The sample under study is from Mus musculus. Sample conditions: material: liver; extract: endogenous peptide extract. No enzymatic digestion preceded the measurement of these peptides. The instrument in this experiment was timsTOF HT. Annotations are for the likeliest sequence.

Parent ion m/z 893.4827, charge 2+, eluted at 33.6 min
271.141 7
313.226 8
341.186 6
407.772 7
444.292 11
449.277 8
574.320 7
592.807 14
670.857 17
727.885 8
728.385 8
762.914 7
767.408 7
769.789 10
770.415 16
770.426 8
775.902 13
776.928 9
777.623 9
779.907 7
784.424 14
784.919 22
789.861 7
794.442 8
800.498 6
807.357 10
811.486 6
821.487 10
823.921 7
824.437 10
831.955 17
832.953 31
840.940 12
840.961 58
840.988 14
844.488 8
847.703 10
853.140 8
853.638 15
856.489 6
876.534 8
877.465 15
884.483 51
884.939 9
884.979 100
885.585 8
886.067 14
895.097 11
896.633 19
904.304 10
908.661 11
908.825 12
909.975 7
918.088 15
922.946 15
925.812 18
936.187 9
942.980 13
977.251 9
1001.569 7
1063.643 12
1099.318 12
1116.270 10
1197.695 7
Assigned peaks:
y5	574.32
y9	1001.57
b3	271.14
b12^2+	670.86
b13^2+	727.89
b14^2+	784.42
b15^2+	840.96
y11-17^2+	592.81
y14-18^2+	784.92
b14-17^2+	775.90
b15-18^2+	831.96
precursor-18^2+	884.48
precursor-17^2+	884.98
b13^2+ iso1	728.39
Call: QAAWKEARASLQNLLS
Estimated confidence: 0.90
Mods: none; Molecular formula: C78H128N24O24; Calculated mass: 1784.9533 Da; Error: -1.4 ppm; Explained intensity: 39%; Cleavages seen: 7 of 15; Protein match: Fumarylacetoacetase (Fah, P35505); Species: Mus musculus; Residues whose order the peaks leave open: Q1-A3, W4-A7, R8-L11